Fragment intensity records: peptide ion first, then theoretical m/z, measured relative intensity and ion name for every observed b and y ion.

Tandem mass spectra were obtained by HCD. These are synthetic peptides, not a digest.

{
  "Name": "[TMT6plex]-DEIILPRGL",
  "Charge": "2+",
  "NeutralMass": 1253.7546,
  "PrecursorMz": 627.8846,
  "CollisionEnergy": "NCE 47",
  "moz": [910.572,813.492,781.529,700.408,668.445,587.324,555.361,533.827,474.240,442.277,345.197,189.123,132.102],
  "y": [10,5,6,31,8,74,9,1,100,28,44,4,5],
  "assignment": ["y8+","b5+","y7+","b4+","y6+","b3+","y5+","b7++","b2+","y4+","b1+","y2+","y1+"]
}

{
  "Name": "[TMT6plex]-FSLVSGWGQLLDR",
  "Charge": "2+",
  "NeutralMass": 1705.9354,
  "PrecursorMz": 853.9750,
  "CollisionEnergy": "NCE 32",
  "moz": [1532.831,1417.804,1330.711,1304.720,1243.679,1191.636,1130.595,1063.577,1031.527,1006.556,944.495,887.473,820.477,763.455,701.394,676.423,644.373,577.355,516.314,464.271,403.230,377.239,290.146,175.119],
  "y": [48,7,55,13,18,21,36,12,61,17,23,7,26,30,12,56,3,50,6,35,5,47,6,100],
  "assignment": ["b12+","b11+","y12+","b10+","y11+","b9+","y10+","b8+","y9+","b7+","y8+","y7+","b6+","b5+","y6+","b4+","y5+","b3+","y4+","b2+","y3+","b1+","y2+","y1+"]
}

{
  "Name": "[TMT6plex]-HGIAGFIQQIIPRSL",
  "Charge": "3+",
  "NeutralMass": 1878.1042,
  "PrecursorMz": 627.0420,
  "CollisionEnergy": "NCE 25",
  "moz": [1181.663,1067.657,1053.604,954.573,925.546,826.515,812.462,704.419,698.456,665.393,647.877,591.335,585.372,537.335,527.306,477.790,472.288,463.276,413.761,406.734,375.235,333.200,304.690],
  "y": [3,4,9,33,41,51,54,12,48,18,55,97,60,10,44,8,100,27,3,47,3,16,3],
  "assignment": ["b9+","y9+","b8+","y8+","b7+","y7+","b6+","b11++","y6+","b5+","b10++","b9++","y5+","b3+","b8++","y8++","y4+","b7++","y7++","b6++","y3+","b5++","b4++"]
}

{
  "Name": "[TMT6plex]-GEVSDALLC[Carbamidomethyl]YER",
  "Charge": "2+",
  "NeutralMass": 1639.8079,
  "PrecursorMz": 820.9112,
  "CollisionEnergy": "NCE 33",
  "moz": [1466.703,1354.631,1337.661,1225.588,1174.598,1126.520,1039.488,1014.567,924.461,901.483,853.424,788.399,740.340,717.362,627.255,602.335,515.303,467.225,416.234,304.162,287.192,175.119],
  "y": [10,4,3,14,11,19,6,31,88,54,7,45,8,100,11,9,24,7,48,4,12,62],
  "assignment": ["b11+","y11+","b10+","y10+","b9+","y9+","y8+","b8+","y7+","b7+","y6+","b6+","y5+","b5+","y4+","b4+","b3+","y3+","b2+","y2+","b1+","y1+"]
}

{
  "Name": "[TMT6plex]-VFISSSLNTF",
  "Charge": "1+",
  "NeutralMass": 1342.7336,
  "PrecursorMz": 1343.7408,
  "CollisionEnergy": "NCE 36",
  "moz": [1077.614,963.571,850.487,763.455,676.423,589.391,476.307,329.239,267.134],
  "y": [5,4,18,17,29,39,100,73,1],
  "assignment": ["b8+","b7+","b6+","b5+","b4+","b3+","b2+","b1+","y2+"]
}

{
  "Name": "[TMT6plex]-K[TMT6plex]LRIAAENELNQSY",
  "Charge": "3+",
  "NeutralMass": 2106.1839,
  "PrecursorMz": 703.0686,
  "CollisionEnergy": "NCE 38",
  "moz": [920.046,856.017,798.995,742.453,677.932,620.911,587.428,556.389,520.871,485.352,428.810,397.172,294.218,269.113,182.081],
  "y": [4,25,18,100,41,24,3,5,5,2,6,1,1,22,44],
  "assignment": ["b12++","b11++","b10++","b9++","b8++","b7++","b1+","b6++","b5++","b4++","b3++","y3+","b1++","y2+","y1+"]
}

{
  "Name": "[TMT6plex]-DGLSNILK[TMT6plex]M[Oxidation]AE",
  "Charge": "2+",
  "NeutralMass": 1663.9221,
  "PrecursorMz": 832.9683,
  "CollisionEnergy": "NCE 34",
  "moz": [1150.634,942.546,836.475,829.462,759.442,723.923,723.391,716.378,650.405,602.335,515.303,402.219,345.197],
  "y": [6,28,11,39,22,22,11,39,100,11,28,17,50],
  "assignment": ["y8+","b7+","y5+","b6+","b10++","b9++","y4+","b5+","b8++","b4+","b3+","b2+","b1+"]
}

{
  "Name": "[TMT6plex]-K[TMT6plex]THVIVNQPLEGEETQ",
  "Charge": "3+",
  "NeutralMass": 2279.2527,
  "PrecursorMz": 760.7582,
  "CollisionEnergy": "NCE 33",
  "moz": [1378.857,1250.798,1136.756,1037.687,1017.075,952.554,924.603,902.410,888.033,859.522,825.535,795.001,738.459,689.932,688.476,625.903,587.428,568.881,563.231,519.347,462.805,413.271,377.167,248.124,147.076],
  "y": [4,3,3,4,5,7,4,2,4,12,3,13,7,100,1,32,2,20,1,29,29,10,2,36,32],
  "assignment": ["b8+","b7+","b6+","b5+","b14++","b13++","b4+","y8+","b12++","b11++","b3+","b10++","b9++","b8++","b2+","b7++","b1+","b6++","y5+","b5++","b4++","b3++","y3+","y2+","y1+"]
}

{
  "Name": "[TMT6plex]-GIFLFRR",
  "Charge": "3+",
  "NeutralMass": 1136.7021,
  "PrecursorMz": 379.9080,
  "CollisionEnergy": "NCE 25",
  "moz": [807.497,738.441,660.428,591.373,547.344,482.303,478.288,426.266,400.276,369.724,331.220,296.190,287.192,239.648,175.119],
  "y": [8,3,21,8,100,42,22,5,90,8,6,8,9,9,72],
  "assignment": ["b5+","y5+","b4+","y4+","b3+","b6++","y3+","y6++","b2+","y5++","y2+","y4++","b1+","y3++","y1+"]
}

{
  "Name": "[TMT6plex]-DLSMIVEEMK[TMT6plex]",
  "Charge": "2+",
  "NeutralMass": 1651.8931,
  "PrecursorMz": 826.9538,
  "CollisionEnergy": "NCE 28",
  "moz": [1308.710,1195.626,1146.591,1108.594,1017.549,977.554,888.506,864.470,789.438,765.401,676.354,636.359,507.316,458.281,376.276,345.197],
  "y": [24,38,43,21,35,39,54,69,100,45,56,41,42,36,52,38],
  "assignment": ["y9+","y8+","b8+","y7+","b7+","y6+","b6+","y5+","b5+","y4+","b4+","y3+","y2+","b2+","y1+","b1+"]
}

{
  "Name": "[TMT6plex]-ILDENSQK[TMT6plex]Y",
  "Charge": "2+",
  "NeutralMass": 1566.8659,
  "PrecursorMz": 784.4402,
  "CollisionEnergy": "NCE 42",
  "moz": [1225.626,1112.542,1029.541,997.515,901.483,868.473,814.451,754.430,700.408,693.903,667.398,571.365,539.339,456.338,343.254],
  "y": [10,8,9,12,15,15,26,21,28,3,14,100,35,27,91],
  "assignment": ["y8+","y7+","b7+","y6+","b6+","y5+","b5+","y4+","b4+","b8++","y3+","b3+","y2+","b2+","b1+"]
}

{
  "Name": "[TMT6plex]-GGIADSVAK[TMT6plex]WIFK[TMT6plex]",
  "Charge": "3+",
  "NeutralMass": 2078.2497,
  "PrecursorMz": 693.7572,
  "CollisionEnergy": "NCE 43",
  "moz": [1257.757,1250.802,1179.765,900.499,897.040,868.529,852.498,829.462,822.508,811.987,778.964,776.469,730.393,722.422,718.955,675.439,643.361,636.428,629.382,625.905,590.386,528.334,523.344,457.297,376.276,344.213,287.192],
  "y": [3,4,3,22,3,1,5,24,38,6,16,5,35,32,28,4,100,45,59,13,13,24,99,44,96,46,25],
  "assignment": ["b9+","y6+","y5+","b8+","y12++","y11++","b12++","b7+","y4+","y10++","b11++","y9++","b6+","b10++","y8++","y7++","b5+","y3+","b9++","y6++","y5++","b4+","y2+","b3+","y1+","b2+","b1+"]
}

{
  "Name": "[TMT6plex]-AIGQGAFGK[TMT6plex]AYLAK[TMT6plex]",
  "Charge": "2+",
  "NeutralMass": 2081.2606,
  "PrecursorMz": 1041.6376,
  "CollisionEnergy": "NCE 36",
  "moz": [1782.068,1706.999,1668.984,1635.962,1522.878,1483.904,1426.882,1359.815,1288.778,1208.777,1151.755,931.520,891.538,874.498,854.003,834.995,818.485,806.485,794.497,761.943,742.456,727.430,723.460,680.411,678.426,656.393,644.893,599.371,560.397,471.313,447.313,414.291,376.276,301.207],
  "y": [15,11,28,15,16,18,11,19,38,39,10,9,31,29,22,31,31,8,41,36,18,30,31,17,8,26,13,33,26,22,40,45,100,88],
  "assignment": ["y13+","b13+","y12+","b12+","b11+","y10+","y9+","b10+","b9+","y7+","y6+","b8+","y13++","b7+","b13++","y12++","b12++","y11++","y5+","b11++","y10++","b6+","y4+","b10++","y8++","b5+","b9++","b4+","y3+","b3+","y2+","b2+","y1+","b1+"]
}